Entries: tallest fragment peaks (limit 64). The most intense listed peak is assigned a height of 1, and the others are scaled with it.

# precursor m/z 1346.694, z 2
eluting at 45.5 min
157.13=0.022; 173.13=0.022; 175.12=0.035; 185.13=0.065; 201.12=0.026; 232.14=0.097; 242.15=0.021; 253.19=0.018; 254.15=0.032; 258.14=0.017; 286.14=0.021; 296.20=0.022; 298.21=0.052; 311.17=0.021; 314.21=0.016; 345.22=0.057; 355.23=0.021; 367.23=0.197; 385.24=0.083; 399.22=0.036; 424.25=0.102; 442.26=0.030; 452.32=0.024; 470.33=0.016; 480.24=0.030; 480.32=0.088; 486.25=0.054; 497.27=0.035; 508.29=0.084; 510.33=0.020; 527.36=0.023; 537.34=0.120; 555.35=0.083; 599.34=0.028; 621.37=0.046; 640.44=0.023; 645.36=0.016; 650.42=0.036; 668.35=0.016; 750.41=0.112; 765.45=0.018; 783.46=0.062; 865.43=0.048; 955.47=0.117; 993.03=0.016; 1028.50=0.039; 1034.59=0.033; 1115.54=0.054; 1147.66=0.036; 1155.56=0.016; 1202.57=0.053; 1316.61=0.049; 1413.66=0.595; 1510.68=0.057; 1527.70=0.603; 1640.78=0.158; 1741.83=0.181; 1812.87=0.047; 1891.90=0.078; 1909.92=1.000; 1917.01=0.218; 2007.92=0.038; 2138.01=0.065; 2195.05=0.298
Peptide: ALLSIGIDPATINPNSSYDELYIGR 99%
Modified residues: none
Elemental formula: C120H190N30O40
Matched intensity: 87%
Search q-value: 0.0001
Residues the ladder does not order: A1-L2, I7-D8
Fragment matches: [(175.12, "y1"), (232.14, "y2"), (345.22, "y3"), (508.29, "y4"), (621.37, "y5"), (750.41, "y6"), (865.43, "y7"), (1028.50, "y8"), (1115.54, "y9"), (1202.57, "y10"), (1316.61, "y11"), (1413.66, "y12"), (1527.70, "y13"), (1640.78, "y14"), (1741.83, "y15"), (1812.87, "y16"), (1909.92, "y17"), (955.47, "y17++"), (2138.01, "y19"), (2195.05, "y20"), (185.13, "b2"), (298.21, "b3"), (385.24, "b4"), (555.35, "b6"), (783.46, "b8"), (1510.68, "y13-NH3"), (1891.90, "y17-H2O"), (2007.92, "y18-NH3"), (367.23, "b4-H2O"), (480.32, "b5-H2O"), (537.34, "b6-H2O"), (650.42, "b7-H2O"), (765.45, "b8-H2O"), (1034.59, "b11-H2O"), (1147.66, "b12-H2O"), (157.13, "a2"), (527.36, "a6"), (173.13, "internal LS-CO"), (201.12, "internal LS"), (258.14, "internal SIG"), (286.14, "internal GID"), (296.20, "internal LLS-H2O"), (314.21, "internal LLS"), (399.22, "internal IGID"), (497.27, "internal PATIN")]

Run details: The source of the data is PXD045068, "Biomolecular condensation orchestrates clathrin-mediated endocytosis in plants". The biological material was derived from Arabidopsis thaliana. Recorded for this sample: strain: PSB-D; material: cell suspension culture. For digestion, trypsin was used. Tandem mass spectra were obtained on Q Exactive.